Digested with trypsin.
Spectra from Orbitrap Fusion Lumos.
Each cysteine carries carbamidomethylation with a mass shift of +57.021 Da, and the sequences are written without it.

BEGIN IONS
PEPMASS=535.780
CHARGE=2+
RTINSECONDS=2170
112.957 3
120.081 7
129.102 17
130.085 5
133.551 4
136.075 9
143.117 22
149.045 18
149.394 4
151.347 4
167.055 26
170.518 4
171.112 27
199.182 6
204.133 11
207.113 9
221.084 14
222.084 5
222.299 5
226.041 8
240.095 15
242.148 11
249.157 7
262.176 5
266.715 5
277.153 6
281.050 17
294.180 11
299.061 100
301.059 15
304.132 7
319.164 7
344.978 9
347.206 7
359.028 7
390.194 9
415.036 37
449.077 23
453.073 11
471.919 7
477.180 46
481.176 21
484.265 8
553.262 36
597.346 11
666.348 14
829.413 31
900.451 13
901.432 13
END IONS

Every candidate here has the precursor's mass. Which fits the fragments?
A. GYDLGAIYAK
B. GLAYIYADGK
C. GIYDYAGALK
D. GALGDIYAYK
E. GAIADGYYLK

Chosen: B (GLAYIYADGK). b and y ion matches: 0 for A, 9 for B, 2 for C, 2 for D and 2 for E.

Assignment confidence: 99%
Marked peaks:
y(1)-H2O 129.102
y(1)-NH3 130.085
imm Y 136.075
a(2) 143.117
b(2) 171.112
y(2) 204.133
b(3) 242.148
y(3) 319.164
y(4) 390.194
y(5) 553.262
y(6) 666.348
y(7) 829.413
y(8) 900.451